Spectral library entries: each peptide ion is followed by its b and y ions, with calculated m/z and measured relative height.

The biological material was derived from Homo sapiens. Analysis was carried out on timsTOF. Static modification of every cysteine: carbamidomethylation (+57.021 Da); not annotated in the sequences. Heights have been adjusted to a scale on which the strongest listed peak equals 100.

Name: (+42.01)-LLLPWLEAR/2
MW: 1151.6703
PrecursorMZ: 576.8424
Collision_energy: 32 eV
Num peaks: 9
246.156 47 y2
269.186 35 b2
375.199 46 y3
382.270 52 b3
488.283 38 y4
674.362 48 y5
771.415 100 y6
884.499 72 y7
997.583 29 y8

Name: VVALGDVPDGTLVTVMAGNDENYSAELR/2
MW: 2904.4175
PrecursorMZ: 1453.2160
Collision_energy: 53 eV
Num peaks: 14
288.203 52 y2
488.283 100 y4
654.382 83 b7
738.378 38 y6
866.462 38 b9
1024.531 74 b11
1137.615 46 b12
1210.533 35 y10
1236.683 82 b13
1267.555 35 y11
1338.592 58 y12
1436.800 46 b15
1638.877 29 b17
1669.749 36 y15

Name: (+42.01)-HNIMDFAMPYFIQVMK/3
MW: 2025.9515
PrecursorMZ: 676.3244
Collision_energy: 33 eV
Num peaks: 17
294.120 40 b2
377.222 31 y3
505.280 47 y4
513.278 100 y8(2+)
538.244 22 b4
578.798 54 y9(2+)
618.364 28 y5
653.271 45 b5
761.846 55 b12(2+)
765.433 87 y6
800.340 51 b6
871.377 92 b7
924.448 29 y15(2+)
928.496 54 y7
1002.417 41 b8
1025.549 59 y8
1156.589 25 y9

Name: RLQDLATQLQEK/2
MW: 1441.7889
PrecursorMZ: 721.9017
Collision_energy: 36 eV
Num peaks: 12
276.155 100 y2
404.214 87 y3
513.278 49 b4
517.298 76 y4
626.362 85 b5
645.357 97 y5
746.404 65 y6
798.447 42 b7
926.505 46 b8
930.525 44 y8
1039.589 36 b9
1296.691 38 b11

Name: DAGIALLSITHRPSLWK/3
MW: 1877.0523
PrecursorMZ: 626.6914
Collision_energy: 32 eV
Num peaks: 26
244.093 22 b3
333.192 12 y2
357.177 8 b4
428.214 22 b5
446.276 10 y3
462.264 31 y7(2+)
512.788 16 y8(2+)
533.308 14 y4
541.298 9 b6
569.330 19 y9(2+)
612.846 18 y10(2+)
630.361 34 y5
669.388 77 y11(2+)
673.383 6 b13(2+)
725.930 9 y12(2+)
761.449 100 y13(2+)
773.441 5 b15(2+)
786.462 9 y6
817.991 21 y14(2+)
846.501 28 y15(2+)
923.521 8 y7
1024.569 6 y8
1092.605 11 b11
1137.653 5 y9
1224.685 7 y10
1337.769 10 y11

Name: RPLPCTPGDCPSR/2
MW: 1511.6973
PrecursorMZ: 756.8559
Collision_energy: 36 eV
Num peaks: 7
254.161 52 b2
519.234 100 y4
624.329 48 b5
691.283 78 y6
788.336 94 y7
994.477 67 b9
1154.508 50 b10

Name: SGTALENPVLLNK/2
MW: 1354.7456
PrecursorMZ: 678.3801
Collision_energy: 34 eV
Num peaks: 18
246.108 29 b3
261.156 14 y2
317.146 26 b4
374.240 74 y3
430.230 15 b5
487.324 54 y4
559.272 31 b6
586.392 26 y5
673.315 29 b7
683.445 79 y6
797.488 100 y7
869.436 13 b9
926.531 57 y8
982.520 30 b10
1039.615 69 y9
1110.652 17 y10
1209.647 25 b12
1211.699 9 y11

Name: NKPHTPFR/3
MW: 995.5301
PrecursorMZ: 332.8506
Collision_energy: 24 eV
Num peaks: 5
322.187 56 y2
338.182 100 b6(2+)
419.240 24 y3
520.288 38 y4
657.347 93 y5

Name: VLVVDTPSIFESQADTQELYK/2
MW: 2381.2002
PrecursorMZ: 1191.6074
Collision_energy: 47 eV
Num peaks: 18
310.176 78 y2
312.228 43 b3
411.297 29 b4
423.260 53 y3
526.324 100 b5
552.303 57 y4
627.371 92 b6
680.361 82 y5
811.456 57 b8
896.436 95 y7
924.540 63 b9
967.473 67 y8
1071.609 88 b10
1182.564 24 y10
1200.651 72 b11
1287.683 38 b12
1311.606 41 y11
1486.779 46 b14